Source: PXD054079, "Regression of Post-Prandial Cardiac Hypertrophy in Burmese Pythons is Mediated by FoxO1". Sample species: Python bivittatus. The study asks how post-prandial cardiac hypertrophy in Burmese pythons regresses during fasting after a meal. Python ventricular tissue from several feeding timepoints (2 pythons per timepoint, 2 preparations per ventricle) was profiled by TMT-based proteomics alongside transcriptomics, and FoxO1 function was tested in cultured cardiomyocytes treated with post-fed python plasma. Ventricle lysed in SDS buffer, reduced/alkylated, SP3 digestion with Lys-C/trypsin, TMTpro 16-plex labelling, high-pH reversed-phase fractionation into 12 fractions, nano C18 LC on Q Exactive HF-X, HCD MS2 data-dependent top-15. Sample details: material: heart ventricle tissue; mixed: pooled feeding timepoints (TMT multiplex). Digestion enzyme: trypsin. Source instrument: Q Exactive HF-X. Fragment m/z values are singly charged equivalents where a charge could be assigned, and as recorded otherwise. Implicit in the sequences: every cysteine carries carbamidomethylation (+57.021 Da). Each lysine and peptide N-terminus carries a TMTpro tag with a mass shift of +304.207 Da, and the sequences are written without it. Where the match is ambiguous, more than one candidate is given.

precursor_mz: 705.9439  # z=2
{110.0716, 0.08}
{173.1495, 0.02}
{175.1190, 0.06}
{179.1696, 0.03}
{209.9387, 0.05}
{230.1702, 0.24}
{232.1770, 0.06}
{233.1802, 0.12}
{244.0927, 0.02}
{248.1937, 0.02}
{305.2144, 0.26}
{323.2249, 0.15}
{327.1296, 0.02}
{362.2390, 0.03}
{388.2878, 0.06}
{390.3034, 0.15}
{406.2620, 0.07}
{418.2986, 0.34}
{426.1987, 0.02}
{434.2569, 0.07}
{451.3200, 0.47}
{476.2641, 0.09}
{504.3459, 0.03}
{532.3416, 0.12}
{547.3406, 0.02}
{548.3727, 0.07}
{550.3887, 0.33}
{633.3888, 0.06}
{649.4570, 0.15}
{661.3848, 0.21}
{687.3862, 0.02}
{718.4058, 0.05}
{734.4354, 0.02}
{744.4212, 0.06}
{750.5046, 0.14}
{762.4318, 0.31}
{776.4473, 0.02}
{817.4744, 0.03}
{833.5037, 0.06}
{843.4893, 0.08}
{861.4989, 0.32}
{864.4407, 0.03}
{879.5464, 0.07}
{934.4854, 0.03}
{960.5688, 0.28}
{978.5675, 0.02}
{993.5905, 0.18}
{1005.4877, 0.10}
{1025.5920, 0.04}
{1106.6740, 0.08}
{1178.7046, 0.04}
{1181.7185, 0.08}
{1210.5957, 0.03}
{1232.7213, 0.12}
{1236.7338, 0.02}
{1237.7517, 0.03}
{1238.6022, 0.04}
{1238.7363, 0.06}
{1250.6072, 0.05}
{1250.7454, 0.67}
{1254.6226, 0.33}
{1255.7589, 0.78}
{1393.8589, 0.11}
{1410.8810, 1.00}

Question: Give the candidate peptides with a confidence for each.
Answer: LNETVVK
Chance of being right: 0.99
Other contenders: -

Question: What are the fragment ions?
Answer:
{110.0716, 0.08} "?"
{173.1495, 0.02} "?"
{175.1190, 0.06} "?"
{179.1696, 0.03} "?"
{209.9387, 0.05} "?"
{230.1702, 0.24} "?"
{232.1770, 0.06} "?"
{233.1802, 0.12} "?"
{244.0927, 0.02} "?"
{248.1937, 0.02} "?"
{305.2144, 0.26} "intact tag"
{323.2249, 0.15} "?"
{327.1296, 0.02} "?"
{362.2390, 0.03} "?"
{388.2878, 0.06} "?"
{390.3034, 0.15} "a1"
{406.2620, 0.07} "?"
{418.2986, 0.34} "b1"
{426.1987, 0.02} "?"
{434.2569, 0.07} "?"
{451.3200, 0.47} "y1"
{476.2641, 0.09} "?"
{504.3459, 0.03} "a2"
{532.3416, 0.12} "b2"
{547.3406, 0.02} "?"
{548.3727, 0.07} "?"
{550.3887, 0.33} "y2"
{633.3888, 0.06} "a3"
{649.4570, 0.15} "y3"
{661.3848, 0.21} "b3"
{687.3862, 0.02} "?"
{718.4058, 0.05} "?"
{734.4354, 0.02} "a4"
{744.4212, 0.06} "b4-H2O"
{750.5046, 0.14} "y4"
{762.4318, 0.31} "b4"
{776.4473, 0.02} "?"
{817.4744, 0.03} "?"
{833.5037, 0.06} "a5"
{843.4893, 0.08} "b5-H2O"
{861.4989, 0.32} "b5"
{864.4407, 0.03} "?"
{879.5464, 0.07} "y5"
{934.4854, 0.03} "?"
{960.5688, 0.28} "b6"
{978.5675, 0.02} "?"
{993.5905, 0.18} "y6"
{1005.4877, 0.10} "?"
{1025.5920, 0.04} "?"
{1106.6740, 0.08} "?"
{1178.7046, 0.04} "?"
{1181.7185, 0.08} "?"
{1210.5957, 0.03} "?"
{1232.7213, 0.12} "?"
{1236.7338, 0.02} "?"
{1237.7517, 0.03} "?"
{1238.6022, 0.04} "?"
{1238.7363, 0.06} "?"
{1250.6072, 0.05} "?"
{1250.7454, 0.67} "?"
{1254.6226, 0.33} "?"
{1255.7589, 0.78} "?"
{1393.8589, 0.11} "?"
{1410.8810, 1.00} "p"